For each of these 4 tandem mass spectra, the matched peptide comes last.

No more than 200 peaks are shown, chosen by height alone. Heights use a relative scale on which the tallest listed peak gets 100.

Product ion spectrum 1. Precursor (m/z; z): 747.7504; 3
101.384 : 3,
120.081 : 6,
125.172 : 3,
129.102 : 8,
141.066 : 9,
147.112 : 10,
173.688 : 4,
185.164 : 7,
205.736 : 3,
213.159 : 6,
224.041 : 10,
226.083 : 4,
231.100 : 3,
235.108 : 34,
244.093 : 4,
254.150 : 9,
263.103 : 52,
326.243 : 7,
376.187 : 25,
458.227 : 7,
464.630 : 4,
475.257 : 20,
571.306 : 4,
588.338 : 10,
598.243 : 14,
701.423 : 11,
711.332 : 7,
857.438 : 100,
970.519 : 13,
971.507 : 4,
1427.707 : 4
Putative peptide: DFIVLLLTENIIPENQEIK
Certainty: 90%
Precursor mass error: -0.5 ppm
Intensity explained: 86%
From protein: Uncharacterized HTH-type transcriptional regulator YerO (yerO, O31500)
Organism: Bacillus subtilis
Observed mass: 2240.229 Da
Fragment assignments:
147.11	y1
857.44	y7
970.52	y8
263.10	b2
376.19	b3
475.26	b4
588.34	b5
701.42	b6
129.10	y1-H2O
235.11	a2
185.16	int. IV-CO
213.16	int. IV
226.08	int. EN-H2O
231.10	int. TE
244.09	int. EN
326.24	int. IVL
458.23	int. LTEN
598.24	int. PENQE
711.33	int. PENQEI
120.08	imm. F

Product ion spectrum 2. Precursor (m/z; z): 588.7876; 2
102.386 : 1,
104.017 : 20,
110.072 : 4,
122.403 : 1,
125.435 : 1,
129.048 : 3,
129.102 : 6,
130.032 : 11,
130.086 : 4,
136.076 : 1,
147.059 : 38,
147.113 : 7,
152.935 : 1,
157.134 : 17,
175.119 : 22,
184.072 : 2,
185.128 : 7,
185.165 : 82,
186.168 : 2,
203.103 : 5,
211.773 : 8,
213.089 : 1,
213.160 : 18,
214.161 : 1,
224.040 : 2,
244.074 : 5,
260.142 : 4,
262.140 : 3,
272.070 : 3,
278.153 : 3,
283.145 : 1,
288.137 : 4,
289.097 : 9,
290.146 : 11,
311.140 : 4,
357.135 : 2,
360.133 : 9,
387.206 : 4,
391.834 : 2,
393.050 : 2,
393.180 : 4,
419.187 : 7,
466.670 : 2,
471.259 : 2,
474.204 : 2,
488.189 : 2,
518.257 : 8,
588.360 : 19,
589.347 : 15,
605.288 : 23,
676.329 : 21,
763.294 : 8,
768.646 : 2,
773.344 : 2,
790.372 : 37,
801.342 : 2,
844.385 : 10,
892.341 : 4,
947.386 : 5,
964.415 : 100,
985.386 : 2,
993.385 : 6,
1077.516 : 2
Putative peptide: VIC[+71.0371]NASVEDR
Certainty: 90%
From protein: Ribonuclease PH (rph, P28619)
Organism: Bacillus subtilis
Observed mass: 1175.561 Da
Fragment assignments:
175.12	y1
290.15	y2
419.19	y3
518.26	y4
605.29	y5
676.33	y6
790.37	y7
964.42	y8
213.16	b2
387.21	b3
773.34	y7-NH3
947.39	y8-NH3
185.17	a2
260.14	int. IC[+71.0371]-CO
288.14	int. IC[+71.0371]
289.10	int. C[+71.0371]N
360.13	int. C[+71.0371]NA
186.17	a2 M+1
214.16	b2 M+1

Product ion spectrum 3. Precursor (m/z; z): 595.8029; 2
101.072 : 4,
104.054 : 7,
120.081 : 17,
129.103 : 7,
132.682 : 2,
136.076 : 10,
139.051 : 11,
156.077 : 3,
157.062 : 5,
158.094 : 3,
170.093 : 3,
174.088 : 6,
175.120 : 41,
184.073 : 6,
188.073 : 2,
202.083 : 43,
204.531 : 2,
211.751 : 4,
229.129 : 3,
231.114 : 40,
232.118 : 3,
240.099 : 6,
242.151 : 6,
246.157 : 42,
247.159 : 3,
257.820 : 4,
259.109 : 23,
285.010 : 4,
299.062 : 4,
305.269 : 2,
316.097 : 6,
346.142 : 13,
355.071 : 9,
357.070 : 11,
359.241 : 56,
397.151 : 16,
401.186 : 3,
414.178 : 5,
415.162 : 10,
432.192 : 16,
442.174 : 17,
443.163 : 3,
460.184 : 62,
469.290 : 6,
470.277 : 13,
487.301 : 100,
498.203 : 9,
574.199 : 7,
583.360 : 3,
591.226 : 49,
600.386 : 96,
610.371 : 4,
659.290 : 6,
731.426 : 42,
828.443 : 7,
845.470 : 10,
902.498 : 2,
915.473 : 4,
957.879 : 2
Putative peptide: (-17.03)-QFSNMLQLAR
Certainty: 99%
Precursor mass error: -0.1 ppm
Intensity explained: 83%
From protein: Succinate dehydrogenase flavoprotein subunit (sdhA, P08065)
Organism: Bacillus subtilis
Observed mass: 1189.591 Da
Fragment assignments:
175.12	y1
246.16	y2
359.24	y3
487.30	y4
600.39	y5
731.43	y6
845.47	y7
259.11	b2
346.14	b3
460.18	b4
591.23	b5
158.09	y1-NH3
229.13	y2-NH3
469.29	y4-H2O
470.28	y4-NH3
583.36	y5-NH3
828.44	y7-NH3
915.47	y8-NH3
442.17	b4-H2O
443.16	b4-NH3
574.20	b5-NH3
231.11	a2
432.19	a4
174.09	int. SN-CO
184.07	int. SN-H2O
202.08	int. SN
242.15	int. LQ
101.07	imm. Q
104.05	imm. M
120.08	imm. F
232.12	a2 M+1
247.16	y2 M+1

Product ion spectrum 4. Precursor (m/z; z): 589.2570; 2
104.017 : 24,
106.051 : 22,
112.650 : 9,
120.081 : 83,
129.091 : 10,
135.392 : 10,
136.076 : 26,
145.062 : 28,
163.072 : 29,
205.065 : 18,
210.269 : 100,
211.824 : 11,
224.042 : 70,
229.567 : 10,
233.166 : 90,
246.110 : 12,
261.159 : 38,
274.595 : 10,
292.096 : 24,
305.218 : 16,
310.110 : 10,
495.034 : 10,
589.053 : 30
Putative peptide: FLETYDVM(+15.99)GS
Certainty: 90%
Precursor mass error: -1.2 ppm
Intensity explained: 55%
From protein: Biotin carboxylase 1 (accC1, P49787)
Organism: Bacillus subtilis
Observed mass: 1176.499 Da
Fragment assignments:
106.05	y1
163.07	y2
310.11	y3
261.16	b2
145.06	y2-H2O
246.11	y3-CH4SO
292.10	y3-H2O
233.17	a2
205.07	int. M(+15.99)G
120.08	imm. F
136.08	imm. Y

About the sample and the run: The analysed material came from Bacillus subtilis subsp. subtilis str. 168. The digestion used trypsin. Analysis was carried out on Q Exactive.